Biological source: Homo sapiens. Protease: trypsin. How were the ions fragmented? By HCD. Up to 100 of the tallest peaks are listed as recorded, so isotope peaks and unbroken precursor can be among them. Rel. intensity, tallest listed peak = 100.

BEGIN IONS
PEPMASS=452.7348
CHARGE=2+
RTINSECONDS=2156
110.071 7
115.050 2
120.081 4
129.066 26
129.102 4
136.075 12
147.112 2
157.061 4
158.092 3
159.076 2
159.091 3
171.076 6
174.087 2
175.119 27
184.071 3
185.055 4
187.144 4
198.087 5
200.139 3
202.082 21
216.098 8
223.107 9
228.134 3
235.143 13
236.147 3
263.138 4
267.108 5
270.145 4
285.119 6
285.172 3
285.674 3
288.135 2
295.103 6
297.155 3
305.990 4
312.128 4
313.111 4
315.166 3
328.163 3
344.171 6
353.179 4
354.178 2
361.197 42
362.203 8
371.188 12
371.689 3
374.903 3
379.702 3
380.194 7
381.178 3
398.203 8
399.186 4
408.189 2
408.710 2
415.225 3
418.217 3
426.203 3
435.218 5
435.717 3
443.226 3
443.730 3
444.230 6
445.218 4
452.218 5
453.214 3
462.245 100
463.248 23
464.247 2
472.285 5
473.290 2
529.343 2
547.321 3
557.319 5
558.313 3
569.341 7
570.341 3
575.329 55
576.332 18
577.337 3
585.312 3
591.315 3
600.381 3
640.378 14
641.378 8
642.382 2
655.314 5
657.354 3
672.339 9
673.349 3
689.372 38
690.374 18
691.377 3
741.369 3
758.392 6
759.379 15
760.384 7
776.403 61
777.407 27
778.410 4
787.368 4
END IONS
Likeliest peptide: GASNLTWR (very strong)
Modified residues: none
Elemental formula: C39H61N13O12
Calculated monoisotopic mass: 903.4563 Da
Precursor error: -1.3 ppm
From protein: N-acetylglucosamine-6-sulfatase (GNS, P15586)
Location: 402-409
Order taken from the database: G1-A2
Fragment ions:
b(2)	129.07
y(1)-17	158.09
int. AS	159.08
immonium W	159.09
int. SN-28	174.09
y(1)	175.12
int. SN-18	184.07
b(3)-18	198.09
int. NL-28	200.14
int. SN	202.08
b(3)	216.10
int. NL	228.13
int. TW	288.14
int. SNL-18	297.16
b(4)-18	312.13
b(4)-17	313.11
int. SNL	315.17
y(2)-17	344.17
y(2)	361.20
y(2) iso1	362.20
y(6)-18^2+	379.70
y(6)-17^2+	380.19
b(5)	443.23
precursor-18^2+	443.73
y(3)-17	445.22
y(3)	462.25
y(3) iso1	463.25
y(4)-18	557.32
y(4)	575.33
y(4) iso1	576.33
y(4) iso2	577.34
y(5)-17	672.34
y(5)-17 iso1	673.35
y(5)	689.37
y(5) iso1	690.37
y(5) iso2	691.38
y(6)-18	758.39
y(6)-17	759.38
y(6)-17 iso1	760.38
y(6)	776.40
y(6) iso1	777.41
y(6) iso2	778.41